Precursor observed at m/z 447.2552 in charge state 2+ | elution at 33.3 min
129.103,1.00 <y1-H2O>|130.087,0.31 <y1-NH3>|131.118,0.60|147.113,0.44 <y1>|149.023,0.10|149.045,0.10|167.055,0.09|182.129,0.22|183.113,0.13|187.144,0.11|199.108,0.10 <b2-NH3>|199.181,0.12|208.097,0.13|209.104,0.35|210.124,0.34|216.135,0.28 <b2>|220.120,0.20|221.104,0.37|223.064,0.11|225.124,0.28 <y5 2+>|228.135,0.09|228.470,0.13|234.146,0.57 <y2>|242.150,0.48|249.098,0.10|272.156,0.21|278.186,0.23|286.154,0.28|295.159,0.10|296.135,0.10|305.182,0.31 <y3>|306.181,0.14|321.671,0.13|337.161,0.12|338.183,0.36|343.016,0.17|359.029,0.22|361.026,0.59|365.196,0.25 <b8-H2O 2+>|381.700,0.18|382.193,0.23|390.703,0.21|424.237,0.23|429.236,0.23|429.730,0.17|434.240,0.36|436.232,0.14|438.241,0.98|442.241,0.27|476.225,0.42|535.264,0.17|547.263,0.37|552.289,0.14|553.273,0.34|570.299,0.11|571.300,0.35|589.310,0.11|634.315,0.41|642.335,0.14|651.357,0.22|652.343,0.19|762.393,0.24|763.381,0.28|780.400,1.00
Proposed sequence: KSKTSGASK (0.50)
Precursor neutral mass: 892.496 Da

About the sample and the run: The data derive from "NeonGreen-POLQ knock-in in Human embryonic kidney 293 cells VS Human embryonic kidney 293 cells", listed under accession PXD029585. Organism: Homo sapiens. Pull-down of endogenously NeonGreen-tagged DNA polymerase theta (Polθ) from nuclear extracts of HEK-293T knock-in cells to identify its binding partners, compared with the same beads incubated in extracts of untagged parental HEK cells. The study addresses how Polθ repairs DNA double-strand breaks in mitosis and interacts with homologous recombination proteins; three independent experiments were analysed. Recorded for this sample: strain: HEK-293T; material: nuclear extract; extract: mNeonGreen-Trap immunoprecipitation. The proteins were cleaved with trypsin. Precursors were fragmented using HCD; instrument: Orbitrap Exploris 480.